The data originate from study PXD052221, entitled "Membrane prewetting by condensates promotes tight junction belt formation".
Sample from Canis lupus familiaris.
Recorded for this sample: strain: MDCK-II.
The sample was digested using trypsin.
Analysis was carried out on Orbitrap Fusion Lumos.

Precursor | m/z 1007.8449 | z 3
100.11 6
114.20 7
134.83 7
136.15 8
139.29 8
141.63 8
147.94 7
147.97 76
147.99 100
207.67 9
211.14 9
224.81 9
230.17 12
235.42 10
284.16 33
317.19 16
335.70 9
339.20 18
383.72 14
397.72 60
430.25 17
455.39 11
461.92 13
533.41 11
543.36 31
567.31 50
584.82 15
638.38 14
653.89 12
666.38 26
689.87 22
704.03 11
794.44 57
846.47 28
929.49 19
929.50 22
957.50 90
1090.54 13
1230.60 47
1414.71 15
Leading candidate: (+229.16)-EAHVQYPLQTFAIGM(+15.99)EDSTDLLAAR
Posterior probability: 90%
Also possible: -
Elemental formula: C130[13C]4H210N33[15N]O43S
Calculated mass: 3020.5116 Da
Bond coverage: 9 of 24
Taxon: Canis lupus
Observed mass: 3020.513 Da
Order not fixed by the main ion series: E1-A2, P7-M15, E16-D17, S18-D20, A23-R25
Peaks accounted for:
100.11 6 ?
114.20 7 ?
134.83 7 ?
136.15 8 ?
139.29 8 ?
141.63 8 ?
147.94 7 ?
147.97 76 ?
147.99 100 ?
207.67 9 ?
211.14 9 internal-PL
224.81 9 ?
230.17 12 whole tag
235.42 10 ?
284.16 33 b(3)(2+)
317.19 16 y(3)
335.70 9 ?
339.20 18 internal-PLQ
383.72 14 ?
397.72 60 b(5)(2+)
430.25 17 b(2)
455.39 11 ?
461.92 13 ?
533.41 11 ?
543.36 31 y(5)
567.31 50 b(3)
584.82 15 ?
638.38 14 a(4)
653.89 12 ?
666.38 26 b(4)
689.87 22 b(10)-18(2+)
704.03 11 ?
794.44 57 b(5)
846.47 28 y(8)
929.49 19 ?
929.50 22 a(6)
957.50 90 b(6)
1090.54 13 y(10)
1230.60 47 y(12)-64
1414.71 15 y(14)-64